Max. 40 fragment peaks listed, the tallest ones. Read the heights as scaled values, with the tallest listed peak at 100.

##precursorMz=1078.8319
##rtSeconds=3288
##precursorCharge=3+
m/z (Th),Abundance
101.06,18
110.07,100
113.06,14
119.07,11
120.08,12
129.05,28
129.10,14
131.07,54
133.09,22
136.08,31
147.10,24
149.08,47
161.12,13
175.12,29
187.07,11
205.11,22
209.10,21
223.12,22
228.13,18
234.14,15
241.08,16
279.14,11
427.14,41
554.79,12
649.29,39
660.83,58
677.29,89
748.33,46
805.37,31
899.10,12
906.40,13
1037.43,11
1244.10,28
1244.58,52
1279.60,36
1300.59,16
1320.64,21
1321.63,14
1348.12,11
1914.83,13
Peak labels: y(1) +R 175.12, y(8)++ 554.79, y(10) +PD 1320.64, y(10)++ 660.83, y(21)++ 1244.10, y(22)++ +A 1279.60, y(23)++ +H 1348.12, b(2) +[Gln->pyro-Glu]-QE 241.08, b(4) +EG 427.14, b(6) +LH 677.29, b(7) +A 748.33, b(9) +GT 906.40, b(10) +M 1037.43, a(6) 649.29, int. EG 187.07, int. HA 209.10, int. NI 228.13, immonium H 110.07, immonium F 120.08, immonium Y 136.08
Sequence: [Gln->pyro-Glu]-QEEGLHAGTMLTTFTAQDPDRYMQQNIR (90%)
Modified residues: cyclisation to pyroglutamate on the N-terminus | Molecular formula: C137H212N40O47S2 | Monoisotopic mass: 3233.4870 Da | Matched intensity: 59% | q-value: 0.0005 | Source protein: Cadherin-2 (CDH2, P19022) | Taxon: Homo sapiens

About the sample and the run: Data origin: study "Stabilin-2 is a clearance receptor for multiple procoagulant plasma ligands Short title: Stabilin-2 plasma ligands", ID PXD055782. The sample comes from Homo sapiens. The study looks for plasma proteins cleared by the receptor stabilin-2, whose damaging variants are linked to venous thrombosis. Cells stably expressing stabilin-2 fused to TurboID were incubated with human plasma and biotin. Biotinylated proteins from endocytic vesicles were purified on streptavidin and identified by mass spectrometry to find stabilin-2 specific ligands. The sample: material: cultured cells incubated with human plasma; treatment: human plasma and biotin (TurboID proximity labeling); extract: streptavidin pull-down of biotinylated proteins. Digested with trypsin. Peptides were fragmented with HCD and the spectra were recorded on Q Exactive.